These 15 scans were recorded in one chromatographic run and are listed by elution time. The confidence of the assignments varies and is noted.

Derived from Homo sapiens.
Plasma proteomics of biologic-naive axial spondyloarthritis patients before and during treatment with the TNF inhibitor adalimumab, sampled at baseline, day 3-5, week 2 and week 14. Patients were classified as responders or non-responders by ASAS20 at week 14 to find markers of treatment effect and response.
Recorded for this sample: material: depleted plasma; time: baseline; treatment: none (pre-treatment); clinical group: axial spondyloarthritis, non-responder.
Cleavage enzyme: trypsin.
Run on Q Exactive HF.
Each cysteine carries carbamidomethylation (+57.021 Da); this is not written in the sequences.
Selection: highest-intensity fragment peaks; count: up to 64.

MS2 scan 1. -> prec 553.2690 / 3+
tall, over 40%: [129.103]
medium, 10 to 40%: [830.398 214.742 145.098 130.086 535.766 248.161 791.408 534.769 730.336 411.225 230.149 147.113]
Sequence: KTAQEGDHGSHVYTK - 90%
Chemical formula: C70H108N22O25 | Explained intensity: 63% | Protein match: Alpha-2-macroglobulin (A2M, P01023) | Measured neutral mass: 1656.785 Da
Ion assignments: 147.113 [y1]; 248.161 [y2]; 411.225 [y3]; 791.408 [y7]; 230.149 [b2]; 730.336 [b7]; 129.103 [y1-H2O]; 130.086 [y1-NH3]

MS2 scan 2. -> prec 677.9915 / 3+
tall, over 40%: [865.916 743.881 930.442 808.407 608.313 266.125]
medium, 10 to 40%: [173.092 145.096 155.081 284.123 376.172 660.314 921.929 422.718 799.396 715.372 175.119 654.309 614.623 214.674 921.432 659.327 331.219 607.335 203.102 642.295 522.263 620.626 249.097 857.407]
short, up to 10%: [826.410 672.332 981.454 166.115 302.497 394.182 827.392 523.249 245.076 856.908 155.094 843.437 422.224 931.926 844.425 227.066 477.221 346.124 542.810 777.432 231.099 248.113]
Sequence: ATEDEGSEQKIPEATN[Deamidated]RR - 80%; else ATEDEGSEQ[Deamidated]KIPEATNRR - 15%
Protein match: Antithrombin-III (SERPINC1, P01008) | Measured neutral mass: 2030.953 Da
Ion assignments under the best match: 175.119 [y1]; 331.219 [y2]; 166.115 [y2^2]; 844.425 [y7]; 422.718 [y7^2]; 607.335 [y10^2]; 715.372 [y12^2]; 743.881 [y13^2]; 808.407 [y14^2]; 865.916 [y15^2]; 930.442 [y16^2]; 620.626 [y16^3]; 654.309 [y17^3]; 173.092 [b2]; 826.410 [y7-H2O]; 827.392 [y7-NH3]; 799.396 [y14-H2O^2]; 856.908 [y15-H2O^2]; 857.407 [y15-NH3^2]; 921.432 [y16-H2O^2]; 921.929 [y16-NH3^2]; 155.081 [b2-H2O]; 284.123 [b3-H2O]; 145.096 [a2]; 203.102 [int(TE-CO)]; 227.066 [int(ED-H2O)]; 231.099 [int(TE)]; 245.076 [int(ED)]; 346.124 [int(TED)]

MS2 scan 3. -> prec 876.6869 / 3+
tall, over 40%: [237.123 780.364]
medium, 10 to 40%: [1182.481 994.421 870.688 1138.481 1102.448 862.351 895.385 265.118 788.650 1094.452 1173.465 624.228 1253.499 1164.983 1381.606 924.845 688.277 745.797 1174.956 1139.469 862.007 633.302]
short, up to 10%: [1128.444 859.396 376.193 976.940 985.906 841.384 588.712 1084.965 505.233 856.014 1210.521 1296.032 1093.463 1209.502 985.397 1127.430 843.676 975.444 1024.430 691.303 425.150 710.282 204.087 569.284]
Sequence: TYCSEPEKVDKDNEDFQESNR and a calcium ion in place of two protons (+37.947 Da), position not fixed by the fragments - 90%
Protein match: Ceruloplasmin (CP, P00450) | Measured neutral mass: 2627.039 Da
Ion assignments: 376.193 [y3]; 505.233 [y4]; 633.302 [y5]; 780.364 [y6]; 895.385 [y7]; 1024.430 [y8]; 1138.481 [y9]; 1253.499 [y10]; 1381.606 [y11]; 691.303 [y11^2]; 994.421 [y16^2]; 1102.448 [y18^2]; 1182.481 [y19^2]; 788.650 [y19^3]; 265.118 [b2]; 425.150 [b3]; 624.228 [b10^2]; 688.277 [b11^2]; 745.797 [b12^2]; 924.845 [b15^2]; 985.397 [y16-H2O^2]; 985.906 [y16-NH3^2]; 1093.463 [y18-H2O^2]; 1173.465 [y19-H2O^2]; 237.123 [a2]; 870.688 [p-H2O^3]

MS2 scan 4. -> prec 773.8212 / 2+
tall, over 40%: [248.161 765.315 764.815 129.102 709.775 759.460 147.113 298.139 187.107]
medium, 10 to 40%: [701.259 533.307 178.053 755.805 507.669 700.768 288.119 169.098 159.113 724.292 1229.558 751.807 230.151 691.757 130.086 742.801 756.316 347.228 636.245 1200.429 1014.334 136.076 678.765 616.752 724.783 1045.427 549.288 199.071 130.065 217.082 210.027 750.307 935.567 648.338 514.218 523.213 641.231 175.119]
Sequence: VSEADSSNADWVTK + a calcium ion in place of two protons (+37.947 Da) (site open) - 90%
Protein match: Complement factor B (CFB, P00751) | Measured neutral mass: 1545.628 Da
Ion assignments: 147.113 [y1]; 248.161 [y2]; 347.228 [y3]; 533.307 [y4]; 1045.427 [y9]; 523.213 [y9^2]; 724.292 [y13^2]; 187.107 [b2]; 1014.334 [b10]; 1200.429 [b11]; 129.102 [y1-H2O]; 130.086 [y1-NH3]; 230.151 [y2-H2O]; 514.218 [y9-H2O^2]; 169.098 [b2-H2O]; 298.139 [b3-H2O]; 159.113 [a2]; 764.815 [p-H2O^2]; 765.315 [p-NH3^2]; 199.071 [int(SE-H2O)]; 217.082 [int(SE)]; 288.119 [int(SEA)]

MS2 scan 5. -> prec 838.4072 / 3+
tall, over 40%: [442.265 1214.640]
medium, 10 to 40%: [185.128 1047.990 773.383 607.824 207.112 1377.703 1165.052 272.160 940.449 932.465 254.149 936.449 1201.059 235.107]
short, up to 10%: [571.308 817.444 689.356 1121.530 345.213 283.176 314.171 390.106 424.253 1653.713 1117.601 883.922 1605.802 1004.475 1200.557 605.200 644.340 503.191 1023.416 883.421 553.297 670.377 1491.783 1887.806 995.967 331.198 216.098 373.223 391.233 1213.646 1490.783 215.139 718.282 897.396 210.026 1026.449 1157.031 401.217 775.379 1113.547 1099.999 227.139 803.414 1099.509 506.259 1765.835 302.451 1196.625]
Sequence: IASFSQNCDIYPGKDFVQ[Deamidated]PPTK - 99%
Chemical formula: C113H169N27O36S | Explained intensity: 82% | Protein match: Kininogen-1 (KNG1, P01042) | Measured neutral mass: 2512.200 Da
Ion assignments: 345.213 [y3]; 442.265 [y4]; 571.308 [y5]; 670.377 [y6]; 817.444 [y7]; 932.465 [y8]; 1117.601 [y10]; 1214.640 [y11]; 607.824 [y11^2]; 1377.703 [y12]; 689.356 [y12^2]; 1490.783 [y13]; 1605.802 [y14]; 803.414 [y14^2]; 1765.835 [y15]; 883.421 [y15^2]; 940.449 [y16^2]; 1004.475 [y17^2]; 1047.990 [y18^2]; 1121.530 [y19^2]; 1165.052 [y20^2]; 1200.557 [y21^2]; 185.128 [b2]; 272.160 [b3]; 506.259 [b5]; 1023.416 [b9]; 424.253 [y4-H2O]; 553.297 [y5-H2O]; 1196.625 [y11-H2O]; 995.967 [y17-NH3^2]; 254.149 [b3-H2O]; 401.217 [b4-H2O]; 207.112 [int(SF-CO)]; 216.098 [int(SQ)]; 235.107 [int(SF)]; 283.176 [int(PGK)]; 390.106 [int(NCD)]; 503.191 [int(NCDI)]; 644.340 [int(PGKDFV)]; 883.922 [y15^2 iso1]; 1201.059 [y21^2 iso1]; 1491.783 [y13 iso1]

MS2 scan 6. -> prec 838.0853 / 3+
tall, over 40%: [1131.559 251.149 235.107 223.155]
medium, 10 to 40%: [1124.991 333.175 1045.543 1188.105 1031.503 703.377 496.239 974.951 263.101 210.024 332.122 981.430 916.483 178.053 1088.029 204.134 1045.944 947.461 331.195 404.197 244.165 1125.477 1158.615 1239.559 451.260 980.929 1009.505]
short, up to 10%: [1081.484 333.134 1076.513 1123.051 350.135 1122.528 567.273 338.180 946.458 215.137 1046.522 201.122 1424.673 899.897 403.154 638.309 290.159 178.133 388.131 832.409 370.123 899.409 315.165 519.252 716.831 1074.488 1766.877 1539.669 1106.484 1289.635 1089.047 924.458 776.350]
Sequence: HLSLLTTLSNRVCSQ[Deamidated]YAAYGEK - 65%; else HLSLLTTLSN[Deamidated]RVCSQYAAYGEK - 20%
Protein match: Vitamin D-binding protein (GC, P02774) | Measured neutral mass: 2511.234 Da
Ion assignments under the best match: 333.175 [y3]; 496.239 [y4]; 567.273 [y5]; 638.309 [y6]; 716.831 [y12^2]; 974.951 [y17^2]; 1031.503 [y18^2]; 1088.029 [y19^2]; 1131.559 [y20^2]; 1188.105 [y21^2]; 251.149 [b2]; 338.180 [b3]; 451.260 [b4]; 315.165 [y3-H2O]; 1122.528 [y20-H2O^2]; 1123.051 [y20-NH3^2]; 223.155 [a2]; 832.409 [p-NH3^3]; 201.122 [int(LS)]; 215.137 [int(LT)]; 235.107 [int(YA)]; 332.122 [int(YGE-H2O)]; 350.135 [int(YGE)]

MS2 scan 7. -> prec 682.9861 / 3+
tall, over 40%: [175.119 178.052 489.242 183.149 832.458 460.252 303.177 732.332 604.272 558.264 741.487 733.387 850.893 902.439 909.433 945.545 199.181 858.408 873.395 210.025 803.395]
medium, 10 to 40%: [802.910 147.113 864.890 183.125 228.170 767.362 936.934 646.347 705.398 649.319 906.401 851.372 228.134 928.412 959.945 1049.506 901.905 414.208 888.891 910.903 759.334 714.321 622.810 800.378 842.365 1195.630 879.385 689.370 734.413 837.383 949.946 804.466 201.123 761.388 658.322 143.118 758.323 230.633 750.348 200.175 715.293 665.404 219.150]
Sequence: no reliable match
Measured neutral mass: 2045.936 Da

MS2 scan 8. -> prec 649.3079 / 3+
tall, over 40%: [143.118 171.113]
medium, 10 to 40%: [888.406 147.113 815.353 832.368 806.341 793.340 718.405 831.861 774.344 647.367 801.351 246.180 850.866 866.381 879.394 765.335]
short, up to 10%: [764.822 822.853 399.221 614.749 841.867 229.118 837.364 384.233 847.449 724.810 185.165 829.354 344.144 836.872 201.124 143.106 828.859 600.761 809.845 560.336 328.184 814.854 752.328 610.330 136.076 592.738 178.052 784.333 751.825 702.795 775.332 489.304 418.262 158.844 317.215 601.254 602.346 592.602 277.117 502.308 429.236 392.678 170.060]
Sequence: AVLDVFEEGTEASAATAVK and a calcium ion in place of two protons (+37.947 Da), position not fixed by the fragments - 90%
Protein match: Alpha-1-antichymotrypsin (SERPINA3, P01011) | Measured neutral mass: 1944.902 Da
Ion assignments: 147.113 [y1]; 246.180 [y2]; 317.215 [y3]; 418.262 [y4]; 489.304 [y5]; 560.336 [y6]; 647.367 [y7]; 718.405 [y8]; 847.449 [y9]; 724.810 [y14^2]; 774.344 [y15^2]; 831.861 [y16^2]; 888.406 [y17^2]; 592.602 [y17^3]; 171.113 [b2]; 399.221 [b4]; 201.124 [y4-NH3^2]; 765.335 [y15-H2O^2]; 822.853 [y16-H2O^2]; 879.394 [y17-H2O^2]; 143.118 [a2]; 229.118 [int(LD)]; 328.184 [int(VLD)]; 832.368 [y16^2 iso1]

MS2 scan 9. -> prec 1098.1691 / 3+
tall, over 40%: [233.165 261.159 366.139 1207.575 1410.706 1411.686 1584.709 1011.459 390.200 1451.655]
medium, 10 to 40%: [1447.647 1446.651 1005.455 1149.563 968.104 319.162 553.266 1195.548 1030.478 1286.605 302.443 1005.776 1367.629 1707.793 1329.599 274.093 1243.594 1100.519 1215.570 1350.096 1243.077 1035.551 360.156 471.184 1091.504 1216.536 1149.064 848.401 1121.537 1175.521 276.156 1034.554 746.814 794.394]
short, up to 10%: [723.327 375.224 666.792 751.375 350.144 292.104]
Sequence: FLEPFDIDDHQQVHCPYDQLQIYAN[Deamidated]GK via the M+1 peak - 90%
Chemical formula: C148H211N37O47S | Explained intensity: 43% | Protein match: Complement C1r subcomponent (C1R, P00736) | Measured neutral mass: 3291.485 Da (M+1 peak)
Ion assignments: 319.162 [y3]; 553.266 [y5]; 794.394 [y7]; 1035.551 [y9]; 1410.706 [y12]; 1707.793 [y14]; 1100.519 [y18^2]; 1329.599 [y22^2]; 968.104 [y24^3]; 261.159 [b2]; 390.200 [b3]; 1584.709 [b13]; 1451.655 [b23^2]; 1091.504 [y18-H2O^2]; 233.165 [a2]; 360.156 [int(PFD)]

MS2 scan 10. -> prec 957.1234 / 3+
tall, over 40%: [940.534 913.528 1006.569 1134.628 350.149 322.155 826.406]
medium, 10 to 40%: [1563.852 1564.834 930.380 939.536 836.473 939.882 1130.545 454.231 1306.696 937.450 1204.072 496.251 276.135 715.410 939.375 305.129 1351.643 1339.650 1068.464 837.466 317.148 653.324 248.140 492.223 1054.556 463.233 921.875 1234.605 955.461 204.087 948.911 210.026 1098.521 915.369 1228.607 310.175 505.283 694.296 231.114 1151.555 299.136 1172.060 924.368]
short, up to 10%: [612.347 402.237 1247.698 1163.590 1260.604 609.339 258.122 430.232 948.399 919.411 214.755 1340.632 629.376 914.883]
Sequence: WYLFGM[Oxidation]GNEVDVHAAFFHGQ[Deamidated]ALTNK - 20%; else WYLFGM[Oxidation]GNEVDVHAAFFHGQALTN[Deamidated]K - 15%
Measured neutral mass: 2868.348 Da
Ion assignments under the best match: 1163.590 [y10]; 1234.605 [y11]; 653.324 [y12^2]; 1130.545 [y21^2]; 1204.072 [y22^2]; 1260.604 [y23^2]; 350.149 [b2]; 463.233 [b3]; 1098.521 [y21-CH4SO^2]; 1172.060 [y22-CH4SO^2]; 1228.607 [y23-CH4SO^2]; 322.155 [a2]

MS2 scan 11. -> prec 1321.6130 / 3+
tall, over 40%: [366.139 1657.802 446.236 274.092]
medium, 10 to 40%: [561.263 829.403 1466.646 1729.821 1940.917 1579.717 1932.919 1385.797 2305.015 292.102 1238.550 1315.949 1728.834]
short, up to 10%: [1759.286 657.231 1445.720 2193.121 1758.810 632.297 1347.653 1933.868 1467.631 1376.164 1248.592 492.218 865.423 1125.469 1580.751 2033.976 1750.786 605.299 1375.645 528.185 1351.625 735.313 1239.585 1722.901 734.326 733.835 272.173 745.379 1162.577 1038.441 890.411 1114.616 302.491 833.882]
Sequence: YRGDQDATMSILDISMMTGFAPDTDDLKQLAN[Deamidated]GVDR via the M+1 peak - 90%
Chemical formula: C166H265N45O61S3 | Explained intensity: 50% | Protein match: Complement C3 (C3, P01024) | Measured neutral mass: 3961.817 Da (M+1 peak)
Ion assignments: 446.236 [y4]; 561.263 [y5]; 632.297 [y6]; 745.379 [y7]; 1114.616 [y10]; 1445.720 [y13]; 1657.802 [y15]; 829.403 [y15^2]; 1728.834 [y16]; 1932.919 [y18]; 2033.976 [y19]; 1248.592 [y23^2]; 492.218 [b4]; 735.313 [b6]; 1038.441 [b9]; 1125.469 [b10]; 1238.550 [b11]; 1351.625 [b12]; 1466.646 [b13]; 733.835 [b13^2]; 1579.717 [b14]; 833.882 [b15^2]; 2305.015 [b21]; 1758.810 [b32^2]; 1239.585 [y23-H2O^2]; 890.411 [b16-H2O^2]

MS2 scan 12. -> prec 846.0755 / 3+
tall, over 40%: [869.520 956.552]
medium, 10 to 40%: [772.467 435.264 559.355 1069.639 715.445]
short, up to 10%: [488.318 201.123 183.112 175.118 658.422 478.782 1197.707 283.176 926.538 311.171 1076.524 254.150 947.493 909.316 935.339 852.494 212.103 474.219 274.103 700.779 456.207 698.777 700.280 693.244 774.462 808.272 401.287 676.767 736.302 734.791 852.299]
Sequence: VTASDPLDTLGSEGALSPGGVASLLR + an iron(III) ion in place of three protons (+52.911 Da) (site open) - 90%
Measured neutral mass: 2535.205 Da
Ion assignments: 175.118 [y1]; 401.287 [y3]; 488.318 [y4]; 559.355 [y5]; 658.422 [y6]; 715.445 [y7]; 772.467 [y8]; 869.520 [y9]; 435.264 [y9^2]; 956.552 [y10]; 478.782 [y10^2]; 1069.639 [y11]; 201.123 [b2]; 474.219 [b5]; 852.299 [b8]; 852.494 [y9-NH3]; 183.112 [b2-H2O]; 254.150 [b3-H2O]; 456.207 [b5-H2O]; 935.339 [b9-H2O]; 212.103 [int(PGG)]; 274.103 [int(ASD)]; 311.171 [int(PGGV)]

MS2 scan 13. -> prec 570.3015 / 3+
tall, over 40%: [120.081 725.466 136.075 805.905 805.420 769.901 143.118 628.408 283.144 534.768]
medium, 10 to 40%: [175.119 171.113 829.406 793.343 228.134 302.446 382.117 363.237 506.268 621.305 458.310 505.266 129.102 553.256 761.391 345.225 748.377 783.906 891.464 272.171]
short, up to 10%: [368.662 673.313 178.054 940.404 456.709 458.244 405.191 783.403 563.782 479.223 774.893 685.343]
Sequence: VAGLLEDTFPGLLGLR with a calcium ion in place of two protons (+37.947 Da) (unlocalised) - 90%
Protein match: Insulin-like growth factor-binding protein complex acid labile subunit (IGFALS, P35858) | Measured neutral mass: 1707.883 Da
Ion assignments: 175.119 [y1]; 345.225 [y3]; 458.310 [y4]; 628.408 [y6]; 725.466 [y7]; 363.237 [y7^2]; 563.782 [y10^2]; 769.901 [y14^2]; 805.420 [y15^2]; 171.113 [b2]; 228.134 [b3]; 761.391 [y14-NH3^2]; 143.118 [a2]; 120.081 [imm. F]

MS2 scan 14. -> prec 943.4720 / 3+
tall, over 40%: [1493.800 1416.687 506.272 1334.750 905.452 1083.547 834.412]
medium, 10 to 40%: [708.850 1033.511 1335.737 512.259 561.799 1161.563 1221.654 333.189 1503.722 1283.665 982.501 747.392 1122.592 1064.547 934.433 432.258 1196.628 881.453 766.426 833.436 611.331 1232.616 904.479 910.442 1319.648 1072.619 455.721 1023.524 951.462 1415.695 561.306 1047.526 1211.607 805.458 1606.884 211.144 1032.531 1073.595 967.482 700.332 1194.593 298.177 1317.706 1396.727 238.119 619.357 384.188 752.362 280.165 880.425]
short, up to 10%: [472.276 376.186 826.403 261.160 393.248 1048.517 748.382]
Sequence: IDFLNNYALFLSPSAQQASWQ[Deamidated]VSAR via the M+1 peak - 90%
Chemical formula: C129H191N33O39 | Explained intensity: 41% | Protein match: Apolipoprotein B-100 (APOB, P04114) | Measured neutral mass: 2827.394 Da (M+1 peak)
Ion assignments: 333.189 [y3]; 432.258 [y4]; 561.306 [y5]; 747.392 [y6]; 834.412 [y7]; 905.452 [y8]; 1033.511 [y9]; 1161.563 [y10]; 1232.616 [y11]; 1319.648 [y12]; 1416.687 [y13]; 708.850 [y13^2]; 1503.722 [y14]; 752.362 [y14^2]; 376.186 [b3]; 880.425 [b7]; 951.462 [b8]; 1064.547 [b9]; 1211.607 [b10]; 700.332 [b6-NH3]; 934.433 [b8-NH3]; 1047.526 [b9-NH3]; 1194.593 [b10-NH3]; 280.165 [int(LSP-H2O)]; 298.177 [int(LSP)]; 384.188 [int(PSAQ)]

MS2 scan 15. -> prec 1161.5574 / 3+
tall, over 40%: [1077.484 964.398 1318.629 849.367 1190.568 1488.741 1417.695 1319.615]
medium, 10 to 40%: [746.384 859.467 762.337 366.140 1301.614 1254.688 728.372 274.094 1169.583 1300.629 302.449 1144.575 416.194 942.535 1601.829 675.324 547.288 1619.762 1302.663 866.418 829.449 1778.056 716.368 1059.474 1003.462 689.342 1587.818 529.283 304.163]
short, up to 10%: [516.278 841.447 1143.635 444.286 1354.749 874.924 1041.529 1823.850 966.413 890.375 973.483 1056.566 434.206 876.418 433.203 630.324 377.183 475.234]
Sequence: SFAAGIQALGGTN[Deamidated]INDAM[Oxidation]LMAVQLLDSSNQEER via the M+1 peak - 65%; else SFAAGIQALGGTNIN[Deamidated]DAM[Oxidation]LMAVQLLDSSNQEER via the M+1 peak - 20%
Protein match: Inter-alpha-trypsin inhibitor heavy chain H4 (ITIH4, Q14624) | Measured neutral mass: 3481.650 Da (M+1 peak)
Ion assignments under the best match: 304.163 [y2]; 433.203 [y3]; 762.337 [y6]; 849.367 [y7]; 964.398 [y8]; 1077.484 [y9]; 1190.568 [y10]; 1318.629 [y11]; 1417.695 [y12]; 1488.741 [y13]; 1619.762 [y14]; 377.183 [b4]; 434.206 [b5]; 547.288 [b6]; 746.384 [b8]; 859.467 [b9]; 1302.663 [b14]; 1059.474 [y9-H2O]; 1300.629 [y11-H2O]; 1301.614 [y11-NH3]; 416.194 [b5-H2O]; 529.283 [b6-H2O]; 728.372 [b8-H2O]; 841.447 [b9-H2O]